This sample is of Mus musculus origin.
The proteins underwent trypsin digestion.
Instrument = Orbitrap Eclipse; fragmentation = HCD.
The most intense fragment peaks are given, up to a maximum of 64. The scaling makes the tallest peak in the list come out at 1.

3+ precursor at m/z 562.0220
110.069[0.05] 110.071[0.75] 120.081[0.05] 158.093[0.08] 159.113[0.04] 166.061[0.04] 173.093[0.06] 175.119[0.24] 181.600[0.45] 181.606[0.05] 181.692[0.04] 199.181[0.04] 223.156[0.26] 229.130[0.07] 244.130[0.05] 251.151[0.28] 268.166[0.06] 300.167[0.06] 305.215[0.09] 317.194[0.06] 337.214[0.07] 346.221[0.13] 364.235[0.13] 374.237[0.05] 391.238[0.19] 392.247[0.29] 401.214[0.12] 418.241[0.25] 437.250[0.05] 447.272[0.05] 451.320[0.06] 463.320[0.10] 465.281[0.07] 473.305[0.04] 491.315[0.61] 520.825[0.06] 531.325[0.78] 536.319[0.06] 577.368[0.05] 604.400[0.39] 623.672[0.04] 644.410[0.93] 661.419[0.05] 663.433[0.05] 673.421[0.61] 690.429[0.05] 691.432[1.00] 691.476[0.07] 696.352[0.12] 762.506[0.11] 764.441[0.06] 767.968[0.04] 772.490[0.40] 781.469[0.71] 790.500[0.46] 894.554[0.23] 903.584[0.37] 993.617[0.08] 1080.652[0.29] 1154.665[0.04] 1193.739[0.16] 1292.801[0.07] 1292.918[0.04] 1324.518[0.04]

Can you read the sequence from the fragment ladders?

The precursor at m/z 562.0220, charge 3+, has a neutral mass of 1683.044 Da.

The y series goes from the C-terminus, and its starting value is water plus a proton (19.018):
y1 175.119: +156.101 = R
y3 317.194: +142.075 = perhaps A + A
y4 418.241: +101.047 = T
y5 531.325: +113.084 = L/I
y6 644.410: +113.085 = L/I
y7 781.469: +137.059 = H
y8 894.554: +113.085 = L/I
y9 993.617: +99.063 = V
y10 1080.652: +87.035 = S
y11 1193.739: +113.087 = L/I
y12 1292.801: +99.062 = V
Mass difference, last y ion to MH+: 391.25 = S with the terminal +304.21

b series | from N-terminus | start H+ (1.007):
b1 392.247: +391.240 = S with the terminal +304.21
b2 491.315: +99.068 = V
b3 604.400: +113.085 = L/I
b4 691.432: +87.032 = S
b5 790.500: +99.068 = V
b6 903.584: +113.084 = L/I

Putting the steps together: [TMTpro]-SVLSVLHLLT[gap 142.075]R. This is not a full sequence. L is written for L/I.

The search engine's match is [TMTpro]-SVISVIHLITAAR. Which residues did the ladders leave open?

Gap 142.075 -> AA (142.074)
Calculated mass 1683.037 Da; observed 1683.044 Da.

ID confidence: 99%
Peak identities: 691.43 (b4), 644.41 (y6), 531.33 (y5), 110.07 (imm. H), 781.47 (y7), 673.42 (b4-H2O), 491.32 (b2), 790.50 (b5), 772.49 (b5-H2O), 604.40 (b3), 903.58 (b6), 392.25 (b1), 1080.65 (y10), 251.15 (int. IH), 223.16 (int. IH-CO), 418.24 (y4), 175.12 (y1), 894.55 (y8), 391.24 (y7²⁺), 1193.74 (y11), 364.24 (int. IHL), 401.21 (y4-NH3), 762.51 (a5), 463.32 (a2), 305.22 (whole tag), 158.09 (y1-NH3), 993.62 (y9), 1292.80 (y12), 465.28 (int. HLIT), 229.13 (y2-NH3), 520.83 (b7²⁺), 764.44 (y7-NH3), 300.17 (y3-NH3), 317.19 (y3), 173.09 (int. TA), 437.25 (int. SVIH), 663.43 (a4), 577.37 (b8²⁺), 244.13 (int. TAA), 473.31 (b2-H2O)